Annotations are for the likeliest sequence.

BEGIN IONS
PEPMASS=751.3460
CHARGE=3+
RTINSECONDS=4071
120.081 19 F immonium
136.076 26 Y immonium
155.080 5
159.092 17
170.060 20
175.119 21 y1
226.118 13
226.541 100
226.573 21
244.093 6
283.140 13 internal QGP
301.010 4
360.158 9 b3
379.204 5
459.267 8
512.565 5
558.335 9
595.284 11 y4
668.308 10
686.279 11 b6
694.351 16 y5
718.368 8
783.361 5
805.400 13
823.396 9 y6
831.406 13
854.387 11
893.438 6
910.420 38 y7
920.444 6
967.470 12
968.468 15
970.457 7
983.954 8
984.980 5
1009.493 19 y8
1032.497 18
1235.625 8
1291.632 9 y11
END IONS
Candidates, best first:
* PFDPDNFQGPQVSEVQYER (prob. 0.99)
Precursor error: -0.9 ppm; Backbone bonds with an ion: 9 of 18; Termini: one end was not made by the enzyme; Residues the ladder does not order: P1-D3, P4-N6, F7-Q8, G9-Q11, Q16-E18

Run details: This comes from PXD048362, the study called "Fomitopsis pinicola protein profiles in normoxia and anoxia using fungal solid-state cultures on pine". Organism: Fomitopsis pinicola. Proteins were subjected to digestion with trypsin. Acquired on Orbitrap Exploris 480.